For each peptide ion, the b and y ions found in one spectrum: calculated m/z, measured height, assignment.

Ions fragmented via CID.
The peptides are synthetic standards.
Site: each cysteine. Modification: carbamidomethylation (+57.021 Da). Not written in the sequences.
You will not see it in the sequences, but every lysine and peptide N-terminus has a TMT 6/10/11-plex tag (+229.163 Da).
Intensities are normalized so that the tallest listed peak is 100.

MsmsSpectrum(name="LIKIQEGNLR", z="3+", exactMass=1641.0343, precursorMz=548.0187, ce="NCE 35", mz_values=[677.927,592.394,734.469,459.267,527.873,463.844,650.401,407.302,593.859,716.369,230.137,343.254,175.119,456.338,588.310,829.453,620.905,288.203,813.596,402.246], intensity_values=[100,72,68,42,42,39,39,32,32,23,22,19,11,10,10,6,5,4,3,1], assignment=["b(8)++","b(6)++","b(9)++","y(4)","b(5)++","b(4)++","y(9)++","b(3)++","y(8)++","y(6)","y(4)++","b(1)","y(1)","b(2)","y(5)","y(7)","b(7)++","y(2)","b(3)","y(3)"])

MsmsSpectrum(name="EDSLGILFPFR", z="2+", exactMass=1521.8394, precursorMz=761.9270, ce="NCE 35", mz_values=[1049.614,474.240,957.545,1104.614,844.461,731.377,849.498,1164.641,679.393,359.213,962.582,419.240,566.309,561.272,674.356,792.477,1348.735,322.187,1201.667], intensity_values=[100,58,58,45,42,32,26,22,19,15,15,14,14,13,11,7,7,2,1], assignment=["y(9)","b(2)","b(7)","b(8)","b(6)","b(5)","y(7)","y(10)","y(5)","b(1)","y(8)","y(3)","y(4)","b(3)","b(4)","y(6)","b(10)","y(2)","b(9)"])

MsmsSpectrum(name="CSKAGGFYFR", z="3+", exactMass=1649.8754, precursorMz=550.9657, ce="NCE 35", mz_values=[665.355,583.823,746.362,738.889,631.348,510.289,175.119,587.832,390.201,417.749,453.268,817.399,632.319,481.778,689.341,477.233,485.251,322.187,373.685], intensity_values=[100,50,49,37,26,23,10,9,8,8,8,8,6,5,4,3,3,2,2], assignment=["b(8)++","b(7)++","y(6)","b(9)++","y(9)++","b(6)++","y(1)","y(8)++","b(1)","b(3)++","b(4)++","y(7)","y(4)","b(5)++","y(5)","b(2)","y(3)","y(2)","y(6)++"])

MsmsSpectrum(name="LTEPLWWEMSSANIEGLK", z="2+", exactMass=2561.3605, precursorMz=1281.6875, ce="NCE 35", mz_values=[1593.814,573.345,969.561,783.481,1990.031,1407.735,546.381,1147.652,1155.640,1060.620,1779.894,675.424,902.551,1415.723,973.588,788.508,1502.755,670.397,1887.951,444.302,1284.683,376.276,1774.867,574.330,1660.824,1589.787,489.360,1892.978,995.519,1060.040,1110.564], intensity_values=[100,82,79,71,71,65,61,60,46,39,39,37,35,33,29,20,20,17,17,16,16,15,15,12,10,8,7,6,2,2,1], assignment=["y(12)","b(3)","b(6)","b(5)","y(15)","y(11)","y(3)","y(9)","b(7)","y(8)","y(13)","y(4)","y(6)","b(9)","y(7)","y(5)","b(10)","b(4)","b(14)","b(2)","b(8)","y(1)","b(13)","y(9)++","b(12)","b(11)","y(2)","y(14)","y(15)++","y(16)++","y(17)++"])

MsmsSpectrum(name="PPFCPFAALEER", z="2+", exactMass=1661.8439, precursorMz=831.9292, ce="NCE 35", mz_values=[1336.635,1359.697,932.484,731.375,1117.570,1488.740,1046.533,304.162,1230.654,975.496,1092.514,571.344,1239.583,688.362,617.325,546.288,327.223,668.821,433.204,546.761], intensity_values=[100,88,81,76,55,45,39,37,34,25,25,22,15,12,10,7,4,4,3,1], assignment=["y(11)","b(10)","y(8)","b(4)","b(8)","b(11)","b(7)","y(2)","b(9)","b(6)","y(9)","b(3)","y(10)","y(6)","y(5)","y(4)","b(1)","y(11)++","y(3)","y(9)++"])

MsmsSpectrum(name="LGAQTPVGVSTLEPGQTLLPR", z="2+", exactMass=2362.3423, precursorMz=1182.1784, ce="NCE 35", mz_values=[881.520,1663.938,1482.837,700.419,1311.727,599.388,1467.817,1052.630,1010.563,896.540,1764.985,656.367,953.562,1353.794,471.313,1139.662,1224.695,1123.647,1410.795,400.276,1011.055,1893.044,1240.710,1566.885,343.254,947.026,1979.101,498.340,784.468,1964.081,385.256,727.446,832.473,1579.889,1636.911], intensity_values=[100,71,61,33,33,31,25,23,18,14,14,12,10,10,9,9,8,7,7,5,5,5,4,4,3,3,3,2,2,2,1,1,1,1,1], assignment=["y(8)","y(16)","b(13)","b(5)","y(12)","y(5)","y(14)","b(9)","y(9)","b(7)","y(17)","y(12)++","b(8)","b(12)","b(3)","b(10)","y(11)","y(10)","y(13)","b(2)","y(20)++","y(18)","b(11)","y(15)","b(1)","y(18)++","b(18)","y(4)","y(7)","y(19)","y(3)","y(6)","y(16)++","b(14)","b(15)"])

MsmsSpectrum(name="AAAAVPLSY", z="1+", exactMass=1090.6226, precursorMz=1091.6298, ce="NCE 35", mz_values=[613.387,514.319,443.282,910.556,372.244,823.524,479.250,710.440], intensity_values=[100,49,21,13,10,9,2,1], assignment=["b(5)","b(4)","b(3)","b(8)","b(2)","b(7)","y(4)","b(6)"])

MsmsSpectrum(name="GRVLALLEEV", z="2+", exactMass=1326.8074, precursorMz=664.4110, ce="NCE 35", mz_values=[605.871,541.350,542.361,476.829,952.651,420.287,1081.693,839.566,726.482,363.745,443.293,489.255,1210.736], intensity_values=[100,33,22,14,9,8,8,7,4,3,2,1,1], assignment=["b(9)++","b(8)++","b(3)","b(7)++","b(7)","b(6)++","b(8)","b(6)","b(5)","b(5)++","b(2)","y(4)","b(9)"])

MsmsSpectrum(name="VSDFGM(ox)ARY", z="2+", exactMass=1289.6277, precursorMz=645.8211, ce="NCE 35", mz_values=[531.298,760.345,556.255,555.284,329.239,962.404,735.387,882.423,678.366,416.271,953.460,409.219,613.276,875.372], intensity_values=[100,56,15,8,7,7,5,5,4,3,3,2,2,1], assignment=["b(3)","y(6)","y(4)","b(8)++","b(1)","y(8)","b(5)","b(6)","b(4)","b(2)","b(7)","y(3)","y(5)","y(7)"])

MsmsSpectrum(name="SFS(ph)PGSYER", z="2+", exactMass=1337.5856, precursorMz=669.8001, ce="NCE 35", mz_values=[708.331,467.225,554.257,1164.481,464.271,631.269,785.343,317.202,875.329], intensity_values=[100,4,4,4,3,3,3,2,1], assignment=["y(6)","y(3)","y(4)","b(8)","b(2)","b(3)","b(5)","b(1)","y(7)"])